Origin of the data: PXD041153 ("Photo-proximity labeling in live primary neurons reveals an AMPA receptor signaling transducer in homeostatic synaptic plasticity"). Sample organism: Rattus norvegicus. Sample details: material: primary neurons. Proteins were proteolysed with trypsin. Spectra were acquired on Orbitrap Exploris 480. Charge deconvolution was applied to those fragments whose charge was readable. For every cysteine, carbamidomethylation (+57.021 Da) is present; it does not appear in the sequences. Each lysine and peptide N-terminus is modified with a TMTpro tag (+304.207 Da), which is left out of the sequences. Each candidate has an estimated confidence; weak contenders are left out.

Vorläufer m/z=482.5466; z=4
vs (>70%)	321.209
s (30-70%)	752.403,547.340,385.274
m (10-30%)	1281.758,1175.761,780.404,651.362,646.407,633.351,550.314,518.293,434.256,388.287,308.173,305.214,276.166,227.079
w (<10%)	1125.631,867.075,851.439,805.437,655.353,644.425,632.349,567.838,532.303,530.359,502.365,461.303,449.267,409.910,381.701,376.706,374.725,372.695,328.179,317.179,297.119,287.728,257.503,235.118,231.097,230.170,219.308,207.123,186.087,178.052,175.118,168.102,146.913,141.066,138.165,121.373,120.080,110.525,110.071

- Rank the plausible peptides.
  ELVPKPHLETR [secure]

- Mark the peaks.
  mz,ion
547.340,b2
752.403,y6
305.214,cleaved tag
434.256,b1
1175.761,b5
1281.758,y8
646.407,b3
518.293,y4
276.166,y2
110.071,immonium H
655.353,y5
376.706,y6++
175.118,y1
328.179,y5++